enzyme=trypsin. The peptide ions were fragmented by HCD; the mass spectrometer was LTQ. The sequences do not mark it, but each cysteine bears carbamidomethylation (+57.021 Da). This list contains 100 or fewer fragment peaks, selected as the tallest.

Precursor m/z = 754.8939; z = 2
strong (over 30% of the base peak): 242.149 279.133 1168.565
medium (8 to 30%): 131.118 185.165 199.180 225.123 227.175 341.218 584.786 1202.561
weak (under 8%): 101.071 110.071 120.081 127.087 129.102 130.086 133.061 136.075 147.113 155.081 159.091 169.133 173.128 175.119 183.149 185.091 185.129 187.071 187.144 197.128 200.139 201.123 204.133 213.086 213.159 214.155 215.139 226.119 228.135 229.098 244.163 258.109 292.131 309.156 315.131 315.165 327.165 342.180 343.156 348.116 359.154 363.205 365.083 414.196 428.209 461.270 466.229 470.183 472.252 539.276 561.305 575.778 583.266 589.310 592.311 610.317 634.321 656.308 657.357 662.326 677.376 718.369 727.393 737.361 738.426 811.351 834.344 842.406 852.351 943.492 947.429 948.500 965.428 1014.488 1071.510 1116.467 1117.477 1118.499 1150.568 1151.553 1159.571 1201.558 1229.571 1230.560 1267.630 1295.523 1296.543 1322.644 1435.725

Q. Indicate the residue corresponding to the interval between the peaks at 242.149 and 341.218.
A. That is a gap of 99.069, so it matches valine (V) (residue mass 99.068).

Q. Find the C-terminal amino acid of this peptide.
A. The residue is lysine (K).

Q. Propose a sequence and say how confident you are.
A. LQVPGATSYMGSIGK (very strong, 99%)

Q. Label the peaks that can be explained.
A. imm Q (101.071), internal PG-28 (127.087), y(1)-18 (129.102), y(1)-17 (130.086), imm Y (136.075), y(1) (147.113), internal PG (155.081), internal VP-28 (169.133), internal SI-28 (173.128), internal VP (197.128), internal QV-28 (200.139), internal SI (201.123), y(2) (204.133), a(2) (214.155), b(2)-17 (225.123), internal PGA (226.119), internal QV (228.135), b(2) (242.149), internal GSIG (315.165), internal PGAT (327.165), b(3) (341.218), internal PGATS (414.196), y(5) (461.270), y(12)-18(2+) (575.778), y(12)(2+) (584.786), y(6) (592.311), y(13)(2+) (634.321), y(7)-18 (737.361), y(8) (842.406), y(10) (1014.488), y(11) (1071.510), y(12) (1168.565), y(13) (1267.630)

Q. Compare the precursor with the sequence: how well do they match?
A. The m/z should be 754.8925 in theory, so the error is +1.8 ppm.

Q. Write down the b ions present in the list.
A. b2 and b3.

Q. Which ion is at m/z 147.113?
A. m/z 147.113 = y(1); the last residue (K), charge 1+.